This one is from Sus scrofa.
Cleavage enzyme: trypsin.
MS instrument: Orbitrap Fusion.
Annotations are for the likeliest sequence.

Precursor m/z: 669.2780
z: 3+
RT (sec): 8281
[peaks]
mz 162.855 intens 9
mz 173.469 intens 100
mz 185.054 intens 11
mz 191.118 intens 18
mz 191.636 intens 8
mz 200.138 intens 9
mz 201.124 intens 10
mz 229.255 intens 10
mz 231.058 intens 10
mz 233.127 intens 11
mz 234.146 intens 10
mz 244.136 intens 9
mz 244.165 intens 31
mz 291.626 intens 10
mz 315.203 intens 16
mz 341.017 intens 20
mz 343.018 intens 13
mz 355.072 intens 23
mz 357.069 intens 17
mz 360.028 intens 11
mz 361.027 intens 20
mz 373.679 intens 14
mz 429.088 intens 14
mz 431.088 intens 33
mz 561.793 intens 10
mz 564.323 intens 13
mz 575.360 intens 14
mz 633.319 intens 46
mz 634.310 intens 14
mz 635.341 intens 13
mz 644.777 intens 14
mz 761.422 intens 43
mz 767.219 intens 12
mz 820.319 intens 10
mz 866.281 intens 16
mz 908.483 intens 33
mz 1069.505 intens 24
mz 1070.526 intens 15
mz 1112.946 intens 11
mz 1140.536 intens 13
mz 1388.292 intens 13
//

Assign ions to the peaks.
231.058,b2
244.165,y2
315.203,y3
575.360,y5
761.422,y7
767.219,b6
866.281,b7
908.483,y8
1069.505,y9
1140.536,y10

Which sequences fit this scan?
DDDPYC(+58.01)VAC(+58.01)FGELFAPK, 0.99